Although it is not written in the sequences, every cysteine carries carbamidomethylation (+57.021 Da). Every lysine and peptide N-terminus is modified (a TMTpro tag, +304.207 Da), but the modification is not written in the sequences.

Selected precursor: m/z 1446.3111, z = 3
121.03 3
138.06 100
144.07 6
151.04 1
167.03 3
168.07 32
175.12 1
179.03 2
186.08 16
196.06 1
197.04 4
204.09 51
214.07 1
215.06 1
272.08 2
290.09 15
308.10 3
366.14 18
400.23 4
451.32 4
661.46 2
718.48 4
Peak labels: none made
Top candidate: none found
Neutral mass: 4335.911 Da

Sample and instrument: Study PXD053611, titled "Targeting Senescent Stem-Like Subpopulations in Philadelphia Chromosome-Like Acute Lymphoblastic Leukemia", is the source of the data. The sample was taken from Mus musculus. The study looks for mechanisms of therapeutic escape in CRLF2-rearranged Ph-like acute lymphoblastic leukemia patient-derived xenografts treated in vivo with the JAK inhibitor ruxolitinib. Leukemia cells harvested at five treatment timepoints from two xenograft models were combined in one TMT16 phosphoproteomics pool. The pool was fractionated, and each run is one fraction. The sample: run type: fraction series; material: leukemia cells from xenograft; health: CRLF2-rearranged Ph-like B-cell acute lymphoblastic leukemia; treatment: ruxolitinib in vivo; extract: TiO2 phosphopeptide enrichment; mixed channels: ruxolitinib 0, 3, 7, 28, 56 days in two xenograft models; fraction: 14. For digestion, trypsin was used. MS2 spectra: HCD, acquired on Q Exactive HF.